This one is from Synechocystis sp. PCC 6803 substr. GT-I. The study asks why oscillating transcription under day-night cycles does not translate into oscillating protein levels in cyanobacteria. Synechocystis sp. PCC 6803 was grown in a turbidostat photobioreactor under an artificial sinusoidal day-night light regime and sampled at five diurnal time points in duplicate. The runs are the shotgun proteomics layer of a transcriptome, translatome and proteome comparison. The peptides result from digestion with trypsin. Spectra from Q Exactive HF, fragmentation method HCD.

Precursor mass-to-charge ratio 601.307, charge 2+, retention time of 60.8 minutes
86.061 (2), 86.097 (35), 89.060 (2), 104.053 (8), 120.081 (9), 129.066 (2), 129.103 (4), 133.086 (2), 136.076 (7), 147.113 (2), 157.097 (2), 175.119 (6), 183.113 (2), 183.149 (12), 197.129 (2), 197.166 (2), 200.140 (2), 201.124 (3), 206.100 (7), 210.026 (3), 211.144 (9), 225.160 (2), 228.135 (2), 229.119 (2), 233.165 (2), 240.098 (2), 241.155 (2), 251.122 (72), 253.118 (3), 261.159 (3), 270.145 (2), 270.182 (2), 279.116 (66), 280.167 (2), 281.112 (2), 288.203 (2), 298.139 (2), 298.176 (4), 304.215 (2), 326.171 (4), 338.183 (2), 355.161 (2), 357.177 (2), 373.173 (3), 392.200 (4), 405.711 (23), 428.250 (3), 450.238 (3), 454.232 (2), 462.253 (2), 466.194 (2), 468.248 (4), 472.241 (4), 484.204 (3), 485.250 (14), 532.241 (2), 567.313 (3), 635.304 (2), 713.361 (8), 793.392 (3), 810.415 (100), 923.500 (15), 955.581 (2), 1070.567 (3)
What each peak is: 810.415 (y6) | 251.122 (a2) | 279.116 (b2) | 86.097 (Imm-L/I) | 405.711 (y6++) | 923.500 (y7) | 485.250 (y3) | 183.149 (internal-IP-CO) | 120.081 (Imm-F) | 211.144 (internal-IP) | 104.053 (Imm-M) | 713.361 (y5) | 136.076 (Imm-Y) | 175.119 (y1) | 392.200 (b3) | 326.171 (internal-PLD) | 1070.567 (y8) | 261.159 (internal-FI) | 793.392 (y6-NH3) | 201.124 (internal-LD-CO) | 229.119 (internal-LD) | 233.165 (internal-FI-CO) | 462.253 (y7++) | 338.183 (y2)
Potential peptides:
1) MFIPLDFYR (99%)
Modifications: none | Elemental formula: C59H84N12O13S | Calculated monoisotopic mass: 1200.6002 Da | Explained intensity: 81% | Backbone bonds with an ion: 7 of 8 | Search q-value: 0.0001 | Species: Synechocystis sp. | Neutral mass: 1200.599 Da | Residues the ladder does not order: L5-D6